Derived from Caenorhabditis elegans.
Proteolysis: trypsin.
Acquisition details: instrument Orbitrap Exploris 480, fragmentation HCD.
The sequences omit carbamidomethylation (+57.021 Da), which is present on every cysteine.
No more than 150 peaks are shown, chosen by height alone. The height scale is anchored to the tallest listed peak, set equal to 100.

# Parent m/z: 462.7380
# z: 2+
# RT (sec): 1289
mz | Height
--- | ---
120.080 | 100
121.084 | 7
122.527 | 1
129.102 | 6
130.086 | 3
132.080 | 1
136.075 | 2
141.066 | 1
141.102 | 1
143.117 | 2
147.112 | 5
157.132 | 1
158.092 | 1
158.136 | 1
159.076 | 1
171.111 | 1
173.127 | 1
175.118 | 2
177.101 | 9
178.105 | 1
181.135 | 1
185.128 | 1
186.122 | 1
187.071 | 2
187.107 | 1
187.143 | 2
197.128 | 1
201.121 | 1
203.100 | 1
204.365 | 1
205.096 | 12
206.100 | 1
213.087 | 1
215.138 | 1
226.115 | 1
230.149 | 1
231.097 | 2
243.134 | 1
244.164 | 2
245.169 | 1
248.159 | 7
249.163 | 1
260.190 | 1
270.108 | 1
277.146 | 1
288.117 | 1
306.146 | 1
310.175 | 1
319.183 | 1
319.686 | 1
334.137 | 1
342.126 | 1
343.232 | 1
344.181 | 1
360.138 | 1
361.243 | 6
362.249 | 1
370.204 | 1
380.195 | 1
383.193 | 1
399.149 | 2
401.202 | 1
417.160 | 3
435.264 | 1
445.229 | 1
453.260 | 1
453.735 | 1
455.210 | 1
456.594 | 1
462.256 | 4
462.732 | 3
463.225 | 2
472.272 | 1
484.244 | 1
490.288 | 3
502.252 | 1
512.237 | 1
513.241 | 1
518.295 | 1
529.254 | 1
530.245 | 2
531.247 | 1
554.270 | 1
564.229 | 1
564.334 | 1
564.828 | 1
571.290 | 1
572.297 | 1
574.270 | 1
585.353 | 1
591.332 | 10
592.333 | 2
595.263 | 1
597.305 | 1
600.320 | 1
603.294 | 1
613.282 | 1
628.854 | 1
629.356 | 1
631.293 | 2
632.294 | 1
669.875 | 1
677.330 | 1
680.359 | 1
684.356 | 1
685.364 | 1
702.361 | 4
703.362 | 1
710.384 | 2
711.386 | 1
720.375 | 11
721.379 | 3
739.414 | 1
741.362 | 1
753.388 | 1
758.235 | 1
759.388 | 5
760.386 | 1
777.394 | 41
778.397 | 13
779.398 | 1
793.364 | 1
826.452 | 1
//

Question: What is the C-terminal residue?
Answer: K, lysine.

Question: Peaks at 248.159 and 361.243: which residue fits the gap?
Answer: It works out to 113.084, which fits leucine or isoleucine (L/I) (residue mass 113.084).

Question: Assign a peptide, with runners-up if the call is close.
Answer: {"FGETELTK": "near certain"}

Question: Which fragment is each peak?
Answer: immonium F at 120.080 | immonium F iso1 at 121.084 | y1-H2O at 129.102 | y1-NH3 at 130.086 | y1 at 147.112 | int GE-CO at 159.076 | a2 at 177.101 | a2 iso1 at 178.105 | int GE at 187.071 | int LT-CO at 187.143 | int LT-H2O at 197.128 | int ET-CO at 203.100 | b2 at 205.096 | b2 iso1 at 206.100 | int ET-H2O at 213.087 | int LT at 215.138 | y2-H2O at 230.149 | int ET at 231.097 | int EL at 243.134 | y2 at 248.159 | y2 iso1 at 249.163 | int GET-H2O at 270.108 | int GET at 288.117 | a3 at 306.146 | b3 at 334.137 | int ETE-H2O at 342.126 | y3-H2O at 343.232 | int TEL at 344.181 | int ETE at 360.138 | y3 at 361.243 | y3 iso1 at 362.249 | y7-H2O++ at 380.195 | int GETE at 417.160 | int TELT at 445.229 | precursor++ at 462.732 | y4-H2O at 472.272 | y4 at 490.288 | b5 at 564.229 | y5 at 591.332 | y5 iso1 at 592.333 | y6-H2O at 702.361 | y6-H2O iso1 at 703.362 | y6 at 720.375 | y6 iso1 at 721.379 | y7-H2O at 759.388 | y7-H2O iso1 at 760.386 | y7 at 777.394 | y7 iso1 at 778.397 | y7 iso2 at 779.398

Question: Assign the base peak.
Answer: The ion observed at m/z 120.080 is immonium F. It represents the immonium ion of phenylalanine.

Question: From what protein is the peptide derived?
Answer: Lupus La protein (ssb-1, O01806), residues 175 to 182.

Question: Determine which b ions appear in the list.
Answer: b2, b3 and b5.

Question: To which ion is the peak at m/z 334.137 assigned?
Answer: For m/z 334.137, the assignment is b3: the first 3 residues (FGE), charge 1+.